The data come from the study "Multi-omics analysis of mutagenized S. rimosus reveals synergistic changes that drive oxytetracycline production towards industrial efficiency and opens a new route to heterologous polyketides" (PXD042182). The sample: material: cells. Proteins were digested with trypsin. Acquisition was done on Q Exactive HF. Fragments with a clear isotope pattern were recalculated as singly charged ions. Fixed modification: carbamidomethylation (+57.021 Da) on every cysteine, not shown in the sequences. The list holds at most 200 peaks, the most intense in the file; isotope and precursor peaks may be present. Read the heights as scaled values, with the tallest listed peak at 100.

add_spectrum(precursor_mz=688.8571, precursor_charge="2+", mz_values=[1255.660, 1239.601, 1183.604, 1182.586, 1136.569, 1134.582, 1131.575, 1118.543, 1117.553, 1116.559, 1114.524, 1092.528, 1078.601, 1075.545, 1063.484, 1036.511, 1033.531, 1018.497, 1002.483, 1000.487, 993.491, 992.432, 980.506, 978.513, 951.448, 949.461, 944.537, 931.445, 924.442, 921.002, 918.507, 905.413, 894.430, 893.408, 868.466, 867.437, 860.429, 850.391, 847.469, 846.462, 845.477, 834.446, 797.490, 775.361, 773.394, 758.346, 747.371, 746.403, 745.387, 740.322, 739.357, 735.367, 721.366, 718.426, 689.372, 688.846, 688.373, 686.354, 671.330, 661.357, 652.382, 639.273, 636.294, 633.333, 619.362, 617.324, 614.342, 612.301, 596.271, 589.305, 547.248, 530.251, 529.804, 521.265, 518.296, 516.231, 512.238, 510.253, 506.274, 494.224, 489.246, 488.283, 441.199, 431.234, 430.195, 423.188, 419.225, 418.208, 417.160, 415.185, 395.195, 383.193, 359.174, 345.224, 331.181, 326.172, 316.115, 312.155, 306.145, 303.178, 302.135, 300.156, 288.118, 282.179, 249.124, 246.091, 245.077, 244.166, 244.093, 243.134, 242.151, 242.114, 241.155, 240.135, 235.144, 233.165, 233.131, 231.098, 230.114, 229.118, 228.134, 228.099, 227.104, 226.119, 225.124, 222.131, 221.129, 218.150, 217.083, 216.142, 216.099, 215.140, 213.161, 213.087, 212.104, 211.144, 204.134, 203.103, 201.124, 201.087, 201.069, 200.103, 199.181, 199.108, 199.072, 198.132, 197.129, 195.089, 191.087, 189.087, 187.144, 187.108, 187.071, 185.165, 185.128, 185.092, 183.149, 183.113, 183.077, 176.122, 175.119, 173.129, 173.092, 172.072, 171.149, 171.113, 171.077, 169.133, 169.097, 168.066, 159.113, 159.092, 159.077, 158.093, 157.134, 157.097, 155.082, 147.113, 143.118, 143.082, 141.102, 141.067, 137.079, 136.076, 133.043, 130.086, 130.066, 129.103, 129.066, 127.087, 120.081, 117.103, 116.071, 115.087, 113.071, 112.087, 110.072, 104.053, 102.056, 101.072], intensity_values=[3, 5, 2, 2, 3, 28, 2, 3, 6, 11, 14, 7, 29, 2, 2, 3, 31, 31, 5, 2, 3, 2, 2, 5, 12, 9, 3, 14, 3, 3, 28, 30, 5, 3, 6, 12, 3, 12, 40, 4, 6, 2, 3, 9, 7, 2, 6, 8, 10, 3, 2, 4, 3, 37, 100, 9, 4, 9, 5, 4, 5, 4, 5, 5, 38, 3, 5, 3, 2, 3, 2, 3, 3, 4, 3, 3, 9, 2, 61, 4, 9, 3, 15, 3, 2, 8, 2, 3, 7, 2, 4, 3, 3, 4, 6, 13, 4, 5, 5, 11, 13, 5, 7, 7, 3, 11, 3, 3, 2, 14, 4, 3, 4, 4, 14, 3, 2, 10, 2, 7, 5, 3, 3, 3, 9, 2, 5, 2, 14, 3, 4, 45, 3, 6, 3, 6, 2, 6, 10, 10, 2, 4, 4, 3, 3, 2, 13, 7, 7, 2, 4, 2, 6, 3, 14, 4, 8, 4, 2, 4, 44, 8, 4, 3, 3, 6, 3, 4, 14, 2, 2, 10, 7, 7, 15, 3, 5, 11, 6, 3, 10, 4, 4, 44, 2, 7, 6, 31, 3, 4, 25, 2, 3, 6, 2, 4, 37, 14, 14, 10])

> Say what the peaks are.
506.274 (y4+) | 215.140 (a2+) | 175.119 (y1+) | 136.076 (imm. Y) | 847.469 (y7+) | 619.362 (y5+) | 718.426 (y6+) | 1033.531 (y9+) | 918.507 (y8+) | 1134.582 (y10+) | 441.199 (b4-H2O+) | 102.056 (a1+) | 243.134 (b2+) | 326.172 (b3-H2O+) | 512.238 (b5-H2O+) | 225.124 (b2-H2O+) | 489.246 (y4-NH3+) | 417.160 (internal TDAE) | 158.093 (y1-NH3+) | 288.118 (internal TDA) | 300.156 (internal AEV) | 316.115 (internal DAE) | 176.122 (y1+ isotope) | 137.079 (imm. Y isotope) | 112.087 (imm. R-NH3) | 216.142 (a2+ isotope) | 530.251 (b5+) | 415.185 (internal DAEV)

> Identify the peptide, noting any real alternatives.
  ELTDAEVLPAYR (99%)

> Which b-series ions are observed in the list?
b2 and b5.

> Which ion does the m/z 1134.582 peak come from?
m/z: 1134.582 | Ion: y10+ | Description: the last 10 residues (TDAEVLPAYR), charge 1+